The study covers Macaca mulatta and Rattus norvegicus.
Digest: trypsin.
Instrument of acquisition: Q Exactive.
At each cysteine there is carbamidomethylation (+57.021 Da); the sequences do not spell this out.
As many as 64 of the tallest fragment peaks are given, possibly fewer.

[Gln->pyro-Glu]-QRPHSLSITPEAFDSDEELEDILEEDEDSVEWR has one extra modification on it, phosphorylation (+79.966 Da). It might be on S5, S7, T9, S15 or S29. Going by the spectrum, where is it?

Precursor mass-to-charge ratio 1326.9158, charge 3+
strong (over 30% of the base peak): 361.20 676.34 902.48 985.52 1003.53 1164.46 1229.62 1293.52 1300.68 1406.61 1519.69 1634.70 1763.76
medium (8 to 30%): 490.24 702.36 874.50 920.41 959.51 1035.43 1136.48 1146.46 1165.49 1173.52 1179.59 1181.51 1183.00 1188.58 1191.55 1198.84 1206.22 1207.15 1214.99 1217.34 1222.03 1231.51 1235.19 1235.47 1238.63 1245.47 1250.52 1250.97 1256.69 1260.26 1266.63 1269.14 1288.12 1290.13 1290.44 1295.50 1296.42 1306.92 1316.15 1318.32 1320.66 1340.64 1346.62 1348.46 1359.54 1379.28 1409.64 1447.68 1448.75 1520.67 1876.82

Ion evidence (b9+ at 1003.53 and b11+ at 1229.62) fits S15, not T9. The modification must be on S15, not on S7, to fit b8+ at 902.48, b9+ at 1003.53 and b11+ at 1229.62. Judged by b8+ at 902.48, b9+ at 1003.53 and b11+ at 1229.62, the fit is to S15 and not to S5. S15 is the site: [Gln->pyro-Glu]-QRPHSLSITPEAFDS[Phospho]DEELEDILEEDEDSVEWR.

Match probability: 90%
Matched peaks:
- 1406.61: y11+
- 1003.53: b9+
- 1293.52: y10+
- 902.48: b8+
- 985.52: b9-H2O+
- 1634.70: y13+
- 676.34: y5+
- 1519.69: y12+
- 1229.62: b11+
- 1763.76: y14+
- 361.20: y2+
- 1035.43: y8+
- 1181.51: b21-H3PO4++
- 702.36: b6+
- 1876.82: y15+
- 920.41: y7+
- 490.24: y3+
- 1146.46: y9-H2O+